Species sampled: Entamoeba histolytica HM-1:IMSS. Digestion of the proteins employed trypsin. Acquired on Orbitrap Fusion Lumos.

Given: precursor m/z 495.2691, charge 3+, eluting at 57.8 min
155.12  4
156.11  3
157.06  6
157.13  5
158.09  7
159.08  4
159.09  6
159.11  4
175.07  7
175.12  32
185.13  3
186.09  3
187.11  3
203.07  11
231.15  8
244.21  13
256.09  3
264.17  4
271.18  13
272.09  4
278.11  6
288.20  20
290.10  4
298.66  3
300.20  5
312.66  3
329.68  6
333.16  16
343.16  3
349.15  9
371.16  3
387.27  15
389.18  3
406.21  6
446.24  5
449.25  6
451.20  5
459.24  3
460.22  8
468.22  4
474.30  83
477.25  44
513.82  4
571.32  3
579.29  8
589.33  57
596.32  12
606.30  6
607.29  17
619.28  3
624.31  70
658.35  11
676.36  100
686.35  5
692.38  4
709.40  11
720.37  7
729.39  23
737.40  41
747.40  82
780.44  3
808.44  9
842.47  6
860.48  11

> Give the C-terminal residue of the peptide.
Arginine, symbol R.

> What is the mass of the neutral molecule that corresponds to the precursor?
It is 1482.785 Da, since (m/z − 1.00728) × 3 gives that value.

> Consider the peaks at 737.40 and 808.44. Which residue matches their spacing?
The peaks are 71.04 apart, matching alanine (A) with residue mass 71.04.

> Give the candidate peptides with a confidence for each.
#1 KYNAFLASDSVLR - 0.99

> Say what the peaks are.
{"157.13": "internal LA-CO", "158.09": "y1-NH3", "159.08": "internal AS", "159.11": "internal SV-CO", "175.07": "internal SD-CO", "175.12": "y1", "185.13": "internal LA", "186.09": "internal NA", "187.11": "internal SV", "203.07": "internal SD", "264.17": "a2", "271.18": "y2-NH3", "272.09": "internal SDS-H2O", "278.11": "internal YN", "288.20": "y2", "290.10": "internal SDS", "312.66": "b5²⁺", "329.68": "y6-H2O²⁺", "333.16": "internal NAF", "349.15": "internal YNA", "387.27": "y3", "389.18": "b3-NH3", "406.21": "b3", "446.24": "internal NAFL", "449.25": "a4", "459.24": "b4-H2O", "460.22": "b4-NH3", "474.30": "y4", "477.25": "b4", "571.32": "y5-H2O", "589.33": "y5", "596.32": "a5", "606.30": "b5-H2O", "607.29": "b5-NH3", "624.31": "b5", "658.35": "y6-H2O", "676.36": "y6", "709.40": "a6", "720.37": "b6-NH3", "729.39": "y7-H2O", "737.40": "b6", "747.40": "y7", "780.44": "a7", "808.44": "b7", "842.47": "y8-H2O", "860.48": "y8"}

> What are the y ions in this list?
y1, y2, y3, y4, y5, y6, y7 and y8.

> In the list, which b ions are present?
b3, b4, b5, b6 and b7.